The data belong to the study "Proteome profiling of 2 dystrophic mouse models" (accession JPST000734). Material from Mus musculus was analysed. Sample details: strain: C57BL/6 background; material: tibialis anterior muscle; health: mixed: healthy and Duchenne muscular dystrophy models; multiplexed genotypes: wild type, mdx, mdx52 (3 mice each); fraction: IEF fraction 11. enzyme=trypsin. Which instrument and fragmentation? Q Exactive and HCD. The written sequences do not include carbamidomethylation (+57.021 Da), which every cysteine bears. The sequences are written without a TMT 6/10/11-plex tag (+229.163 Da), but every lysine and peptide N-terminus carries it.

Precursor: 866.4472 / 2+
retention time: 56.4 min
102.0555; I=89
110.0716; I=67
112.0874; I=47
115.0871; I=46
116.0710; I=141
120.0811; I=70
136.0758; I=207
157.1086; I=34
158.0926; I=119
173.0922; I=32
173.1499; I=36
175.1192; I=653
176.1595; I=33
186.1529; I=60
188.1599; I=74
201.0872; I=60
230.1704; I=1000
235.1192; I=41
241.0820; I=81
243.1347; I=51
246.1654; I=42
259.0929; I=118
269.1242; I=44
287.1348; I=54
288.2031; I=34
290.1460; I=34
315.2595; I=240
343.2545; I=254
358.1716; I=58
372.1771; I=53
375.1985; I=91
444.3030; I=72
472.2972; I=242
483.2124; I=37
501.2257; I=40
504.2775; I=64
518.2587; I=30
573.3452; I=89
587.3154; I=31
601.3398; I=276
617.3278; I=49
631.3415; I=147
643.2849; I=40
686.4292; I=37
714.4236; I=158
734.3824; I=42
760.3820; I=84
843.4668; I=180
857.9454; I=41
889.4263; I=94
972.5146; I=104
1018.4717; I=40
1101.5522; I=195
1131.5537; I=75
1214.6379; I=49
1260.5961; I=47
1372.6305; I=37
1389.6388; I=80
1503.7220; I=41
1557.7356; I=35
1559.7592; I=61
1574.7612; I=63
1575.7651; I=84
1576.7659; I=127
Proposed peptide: IEELEEEIE[Methyl]AER - 0.45 / IEELEEELE[Methyl]AER - 0.45
Measured neutral mass: 1730.880 Da
Peaks accounted for (top candidate): imm(E) (102.0555), imm(R-17) (112.0874), y1-18 (157.1086), y1-17 (158.0926), int. AE-28 (173.0922), y1 (175.1192), int. AE (201.0872), whole tag (230.1704), int. EE-18 (241.0820), int. EL (243.1347), int. EE (259.0929), y2-17 (287.1348), a1 (315.2595), b1 (343.2545), y3-17 (358.1716), int. EEL (372.1771), y3 (375.1985), a2 (444.3030), b2 (472.2972), y4-17 (501.2257), y4 (518.2587), a3 (573.3452), b3 (601.3398), y5 (631.3415), a4 (686.4292), b4 (714.4236), y6 (760.3820), b5 (843.4668), y7 (889.4263), b6 (972.5146), y8 (1018.4717), b7 (1101.5522), y9 (1131.5537), b8 (1214.6379), y10 (1260.5961), y11 (1389.6388)